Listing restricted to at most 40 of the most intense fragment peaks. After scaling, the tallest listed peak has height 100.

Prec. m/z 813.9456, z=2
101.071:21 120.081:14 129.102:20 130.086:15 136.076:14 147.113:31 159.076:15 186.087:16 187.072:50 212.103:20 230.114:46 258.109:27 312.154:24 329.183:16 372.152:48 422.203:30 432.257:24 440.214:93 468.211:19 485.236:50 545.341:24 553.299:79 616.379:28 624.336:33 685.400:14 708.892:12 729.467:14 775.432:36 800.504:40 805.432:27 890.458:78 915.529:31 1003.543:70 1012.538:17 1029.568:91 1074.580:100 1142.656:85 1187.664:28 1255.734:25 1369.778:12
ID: DAANLLNDALAIREK (prob. 99%)
Explained intensity: 54%
Bond coverage: 12 of 14
Observed mass: 1625.877 Da
Labelled peaks: y_1 = 147.113 | y_3 = 432.257 | y_4 = 545.341 | y_5 = 616.379 | y_6 = 729.467 | y_7 = 800.504 | y_8 = 915.529 | y_9 = 1029.568 | y_10 = 1142.656 | y_11 = 1255.734 | y_12 = 1369.778 | y_12++ = 685.400 | b_2 = 187.072 | b_3 = 258.109 | b_4 = 372.152 | b_5 = 485.236 | y_1-H2O = 129.102 | y_1-NH3 = 130.086 | y_9-NH3 = 1012.538 | b_5-NH3 = 468.211 | a_2 = 159.076 | a_3 = 230.114 | p-NH3++ = 805.432 | internal-AN = 186.087

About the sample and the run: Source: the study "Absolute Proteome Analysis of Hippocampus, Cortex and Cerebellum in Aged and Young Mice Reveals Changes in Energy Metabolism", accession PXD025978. Species of origin: Mus musculus. Recorded for this sample: strain: C57BL/10J; extract: SDS lysate, MED FASP LysC and trypsin digest. Protease for the digest: trypsin. Mass spectrometer: Q Exactive HF. Fragmentation method: HCD.